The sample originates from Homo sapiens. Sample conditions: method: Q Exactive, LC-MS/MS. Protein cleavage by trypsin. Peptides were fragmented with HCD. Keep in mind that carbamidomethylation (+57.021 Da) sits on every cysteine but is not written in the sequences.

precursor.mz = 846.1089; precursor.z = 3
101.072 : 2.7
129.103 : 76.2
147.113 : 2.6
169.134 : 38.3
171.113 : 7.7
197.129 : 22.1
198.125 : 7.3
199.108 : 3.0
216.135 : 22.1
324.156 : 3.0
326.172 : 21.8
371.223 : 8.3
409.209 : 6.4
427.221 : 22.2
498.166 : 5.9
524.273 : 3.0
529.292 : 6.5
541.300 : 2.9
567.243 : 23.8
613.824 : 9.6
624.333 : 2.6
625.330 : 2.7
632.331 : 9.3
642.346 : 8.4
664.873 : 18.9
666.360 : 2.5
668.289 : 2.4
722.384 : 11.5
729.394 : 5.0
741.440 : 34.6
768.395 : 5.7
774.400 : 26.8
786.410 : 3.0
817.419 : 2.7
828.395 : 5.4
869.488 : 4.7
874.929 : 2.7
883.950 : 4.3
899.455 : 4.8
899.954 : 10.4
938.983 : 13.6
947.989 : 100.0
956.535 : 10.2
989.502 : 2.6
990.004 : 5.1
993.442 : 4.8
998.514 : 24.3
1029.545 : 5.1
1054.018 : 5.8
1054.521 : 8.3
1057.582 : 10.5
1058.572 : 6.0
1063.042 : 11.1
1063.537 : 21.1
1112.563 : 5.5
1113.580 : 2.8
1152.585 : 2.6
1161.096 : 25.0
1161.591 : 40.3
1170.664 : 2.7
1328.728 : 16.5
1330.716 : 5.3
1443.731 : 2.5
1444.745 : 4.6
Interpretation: SKPVETPPEQN[Deamidated]GTLTSQPNNRLK
ID confidence: 99%
Other contenders: none found
Calculated monoisotopic mass: 2535.2929 Da | Mass error: +4.7 ppm | Intensity explained: 86% | Bonds covered: 15 of 22 | Protein's organism: Homo sapiens | Precursor neutral mass: 2535.305 Da | Stretches of unproven order: S1-K2, P8-E9, G12-T13, P18-L22
Fragment assignments: 147.11 (y1); 741.44 (y6); 371.22 (y6++); 869.49 (y7); 956.54 (y8); 1057.58 (y9); 529.29 (y9++); 1170.66 (y10); 1328.73 (y12); 664.87 (y12++); 722.38 (y13++); 786.41 (y14++); 899.46 (y16++); 947.99 (y17++); 998.51 (y18++); 1063.04 (y19++); 1112.56 (y20++); 1161.10 (y21++); 774.40 (y21+++); 216.14 (b2); 541.30 (b5); 642.35 (b6); 129.10 (y1-H2O); 938.98 (y17-H2O++); 989.50 (y18-H2O++); 990.00 (y18-NH3++); 1054.02 (y19-H2O++); 1054.52 (y19-NH3++); 1152.59 (y21-NH3++); 198.13 (b2-H2O); 199.11 (b2-NH3); 524.27 (b5-NH3); 624.33 (b6-H2O); 625.33 (b6-NH3); 169.13 (int PV-CO); 197.13 (int PV); 324.16 (int PPE); 326.17 (int PVE); 427.22 (int PVET); 567.24 (int PPEQN[Deamidated]); 101.07 (imm(Q)); 1063.54 (y19++ isotope); 1161.59 (y21++ isotope)